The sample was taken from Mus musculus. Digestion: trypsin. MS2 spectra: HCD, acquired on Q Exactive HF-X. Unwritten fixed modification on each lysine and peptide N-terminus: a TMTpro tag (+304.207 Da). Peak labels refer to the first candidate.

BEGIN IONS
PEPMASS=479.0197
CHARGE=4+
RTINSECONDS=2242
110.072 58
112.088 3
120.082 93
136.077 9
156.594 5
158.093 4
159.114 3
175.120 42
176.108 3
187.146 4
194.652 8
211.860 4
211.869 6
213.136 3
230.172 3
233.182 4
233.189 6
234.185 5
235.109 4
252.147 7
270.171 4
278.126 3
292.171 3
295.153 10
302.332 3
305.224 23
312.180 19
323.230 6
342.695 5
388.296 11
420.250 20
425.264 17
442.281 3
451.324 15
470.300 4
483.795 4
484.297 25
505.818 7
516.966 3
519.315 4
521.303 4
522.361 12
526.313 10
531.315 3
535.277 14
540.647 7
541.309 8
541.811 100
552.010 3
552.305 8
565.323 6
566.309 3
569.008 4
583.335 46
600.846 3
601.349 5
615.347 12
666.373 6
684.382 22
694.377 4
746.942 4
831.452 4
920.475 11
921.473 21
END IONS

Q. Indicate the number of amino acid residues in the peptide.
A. Peptide length = 11 residues.

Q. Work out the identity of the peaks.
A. 175.120 (y1) | 312.180 (y2) | 156.594 (y2++) | 425.264 (y3) | 213.136 (y3++) | 526.313 (y4) | 176.108 (y4+++) | 583.335 (y5) | 292.171 (y5++) | 684.382 (y6) | 342.695 (y6++) | 831.452 (y7) | 535.277 (b2) | 484.297 (b3++) | 541.811 (b4++) | 615.347 (b5++) | 694.377 (b7++) | 158.093 (y1-NH3) | 295.153 (y2-NH3) | 565.323 (y5-H2O) | 566.309 (y5-NH3) | 666.373 (y6-H2O) | 110.072 (immonium H) | 112.088 (immonium R-NH3) | 120.082 (immonium F)

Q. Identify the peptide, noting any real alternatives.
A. DDKDFTGTIHR
Assignment confidence: confident, 99%

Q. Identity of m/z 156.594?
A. The m/z 156.594 peak is y2++, meaning the last 2 residues (HR), charge 2+.

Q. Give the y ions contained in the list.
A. y1, y2, y3, y4, y5, y6 and y7.